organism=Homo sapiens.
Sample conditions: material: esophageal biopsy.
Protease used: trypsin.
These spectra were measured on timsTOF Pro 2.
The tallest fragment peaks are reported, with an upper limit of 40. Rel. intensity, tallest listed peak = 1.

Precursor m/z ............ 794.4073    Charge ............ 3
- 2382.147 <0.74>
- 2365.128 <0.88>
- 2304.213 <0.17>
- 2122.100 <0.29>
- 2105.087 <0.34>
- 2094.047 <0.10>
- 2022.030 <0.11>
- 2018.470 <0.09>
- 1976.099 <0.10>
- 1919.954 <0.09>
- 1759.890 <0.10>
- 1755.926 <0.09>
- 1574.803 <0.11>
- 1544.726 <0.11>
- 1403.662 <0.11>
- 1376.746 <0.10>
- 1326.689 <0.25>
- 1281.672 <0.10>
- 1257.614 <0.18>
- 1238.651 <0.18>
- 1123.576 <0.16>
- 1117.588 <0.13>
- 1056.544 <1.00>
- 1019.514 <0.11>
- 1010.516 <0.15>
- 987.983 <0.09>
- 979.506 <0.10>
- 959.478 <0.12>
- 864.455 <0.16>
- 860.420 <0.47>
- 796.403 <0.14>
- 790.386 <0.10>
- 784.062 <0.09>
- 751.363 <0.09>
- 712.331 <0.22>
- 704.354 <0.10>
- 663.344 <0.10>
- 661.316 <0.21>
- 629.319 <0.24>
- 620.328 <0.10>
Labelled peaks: 629.32: y12++ | 661.32: y6+ | 663.34: b11++ | 860.42: y8+ | 864.46: b7+ | 959.48: y9+ | 1056.54: y10+ | 1117.59: y20++ | 1238.65: b10+ | 1257.61: y12+ | 1574.80: b14-H2O+ | 1759.89: y16+
Match: FLFVDKNFINSPVAQADWAAK (high)
Elemental formula: C113H165N27O30 | Monoisotopic mass: 2380.2216 Da | Residues whose order the peaks leave open: L2-D5, K6-N7, F8-I9, A14-Q15, A16-K21